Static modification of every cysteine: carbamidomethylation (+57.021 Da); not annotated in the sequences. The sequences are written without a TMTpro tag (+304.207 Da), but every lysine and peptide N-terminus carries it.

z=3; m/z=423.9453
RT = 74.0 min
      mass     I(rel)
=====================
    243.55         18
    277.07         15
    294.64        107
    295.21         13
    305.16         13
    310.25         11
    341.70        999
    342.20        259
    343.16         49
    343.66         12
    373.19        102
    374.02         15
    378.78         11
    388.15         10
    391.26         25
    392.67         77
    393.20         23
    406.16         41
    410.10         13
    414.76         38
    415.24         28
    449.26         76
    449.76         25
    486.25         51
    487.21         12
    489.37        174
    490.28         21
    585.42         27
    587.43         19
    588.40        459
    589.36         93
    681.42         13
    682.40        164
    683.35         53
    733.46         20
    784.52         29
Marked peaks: 341.70: y6++, 588.40: b3, 489.37: b2, 682.40: y6, 294.64: b3++, 373.19: y3, 589.36: b3 M+1, 392.67: b5++, 449.26: b6++, 683.35: y6 M+1, 486.25: y4, 784.52: b5, 585.42: y5, 391.26: y7++, 490.28: b2 M+1, 374.02: y3 M+1, 487.21: y4 M+1
Candidates, best first:
- AIVPVLPTR, probability 99%
Theoretical neutral mass: 1268.8141 Da
Matched intensity: 80%
Protein match: Polyribonucleotide nucleotidyltransferase (pnp, A0ABY3WHJ1)
Species: Streptomyces formicae
Precursor neutral mass: 1268.814 Da

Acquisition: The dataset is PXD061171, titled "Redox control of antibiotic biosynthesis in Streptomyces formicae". The sample analysed here came from Streptomyces formicae. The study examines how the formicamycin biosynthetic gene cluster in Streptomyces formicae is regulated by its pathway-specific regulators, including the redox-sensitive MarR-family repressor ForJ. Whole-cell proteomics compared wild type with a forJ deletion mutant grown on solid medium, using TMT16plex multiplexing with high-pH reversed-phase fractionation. Conditions of this sample: material: whole-cell biomass; medium: SFM agar; time: 5 days growth. Digestion enzyme: trypsin. Precursors were fragmented using CID; instrument: Orbitrap Eclipse. Fragments were measured at unit resolution, so match them within 0.5 m/z.